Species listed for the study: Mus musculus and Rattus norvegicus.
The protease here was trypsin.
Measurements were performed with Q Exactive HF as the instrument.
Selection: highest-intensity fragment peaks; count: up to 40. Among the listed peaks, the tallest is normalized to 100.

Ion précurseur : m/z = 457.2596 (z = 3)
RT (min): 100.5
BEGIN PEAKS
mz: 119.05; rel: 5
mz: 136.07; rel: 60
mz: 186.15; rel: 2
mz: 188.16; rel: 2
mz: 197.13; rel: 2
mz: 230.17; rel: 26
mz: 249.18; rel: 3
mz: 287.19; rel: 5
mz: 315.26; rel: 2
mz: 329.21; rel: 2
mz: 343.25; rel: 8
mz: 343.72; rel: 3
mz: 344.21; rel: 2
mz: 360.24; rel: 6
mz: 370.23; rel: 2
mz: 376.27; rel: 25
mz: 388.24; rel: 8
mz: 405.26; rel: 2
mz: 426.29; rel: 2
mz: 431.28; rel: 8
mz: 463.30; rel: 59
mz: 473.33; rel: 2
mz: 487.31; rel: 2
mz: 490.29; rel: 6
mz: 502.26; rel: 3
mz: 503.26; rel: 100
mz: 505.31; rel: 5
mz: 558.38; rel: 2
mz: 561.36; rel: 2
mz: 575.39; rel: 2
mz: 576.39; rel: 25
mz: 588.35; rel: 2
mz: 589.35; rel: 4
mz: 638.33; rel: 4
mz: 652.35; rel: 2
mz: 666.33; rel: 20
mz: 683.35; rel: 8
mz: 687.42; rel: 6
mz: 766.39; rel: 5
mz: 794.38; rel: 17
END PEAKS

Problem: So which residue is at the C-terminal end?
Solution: Lysine (K).

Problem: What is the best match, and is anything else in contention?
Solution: {"[+229.1629]-GTDYQLSK[+229.1629]": "near certain, 99%"}

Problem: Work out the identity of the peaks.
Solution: 136.07 (Imm-Y), 230.17 (cleaved tag), 287.19 (b1), 343.72 (y4-18^2), 344.21 (y4-17^2), 360.24 (a2), 370.23 (b2-18), 376.27 (y1), 388.24 (b2), 463.30 (y2), 503.26 (b3), 558.38 (y3-18), 576.39 (y3), 638.33 (a4), 666.33 (b4), 687.42 (y4-17), 766.39 (a5), 794.38 (b5)

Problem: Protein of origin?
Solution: Tyrosine--tRNA ligase, cytoplasmic (Yars1, Q91WQ3, Mus musculus), residues 120 to 127; it is shared, with other genes numbering 1.